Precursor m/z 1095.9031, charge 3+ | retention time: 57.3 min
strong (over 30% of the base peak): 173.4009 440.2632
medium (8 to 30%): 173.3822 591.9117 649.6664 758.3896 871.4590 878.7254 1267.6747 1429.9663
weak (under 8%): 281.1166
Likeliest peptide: VVIEEGMLGPELSVFALC(+57.02)NGEDFLLLPPAR (about even)
Observed mass: 3284.687 Da
What each peak is:
440.2632 y4
758.3896 b7
871.4590 b8
1267.6747 b12

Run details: Source organism: Ferrimicrobium acidiphilum DSM 19497. Sample details: run type: fraction series; strain: DSM 19497; material: cells; fraction: basic reverse phase fraction 03. The proteins had been digested by trypsin. Note that the data were acquired on Orbitrap Fusion with HCD fragmentation.